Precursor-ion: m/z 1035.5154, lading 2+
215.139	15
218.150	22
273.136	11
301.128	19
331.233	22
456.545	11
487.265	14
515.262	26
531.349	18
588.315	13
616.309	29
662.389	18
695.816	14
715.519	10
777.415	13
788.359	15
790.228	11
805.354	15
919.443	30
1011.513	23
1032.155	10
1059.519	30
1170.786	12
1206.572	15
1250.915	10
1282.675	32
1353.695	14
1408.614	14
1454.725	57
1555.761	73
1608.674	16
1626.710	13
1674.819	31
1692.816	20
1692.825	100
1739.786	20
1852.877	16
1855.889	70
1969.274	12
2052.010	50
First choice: TIYHTGDTGLFSDMSLIAK
Match confidence: near certain, 99%
Chemical formula: C92H144N22O30S | Calculated monoisotopic mass: 2069.0139 Da | Share of listed intensity explained: 79% | Bonds covered: 13 of 18 | Neutral mass: 2069.016 Da | Order taken from the database: T1-I2, G6-D7, T8-L10, A18-K19
Assigned peaks:
218.150: y2 +AK
331.233: y3 +I
531.349: y5 +SL
662.389: y6 +M
777.415: y7 +D
1011.513: y9 +FS
1282.675: y12 +TGL
1454.725: y14 +GD
1555.761: y15 +T
1692.825: y16 +H
1855.889: y17 +Y
215.139: b2 +TI
515.262: b4 +YH
616.309: b5 +T
788.359: b7 +GD
1059.519: b10 +TGL
1206.572: b11 +F
1626.710: b15
1739.786: b16 +L
1852.877: b17 +I
1674.819: y16-H2O
919.443: y17-H2O++
695.816: b13-H2O++
487.265: a4
588.315: a5
273.136: YH-CO internal
301.128: YH internal

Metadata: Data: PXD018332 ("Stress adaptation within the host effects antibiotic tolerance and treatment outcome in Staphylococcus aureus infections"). Species: Staphylococcus aureus. Conditions of this sample: extract: insoluble protein fraction, trypsin digest. Digestion protease: trypsin. Spectra from Q Exactive.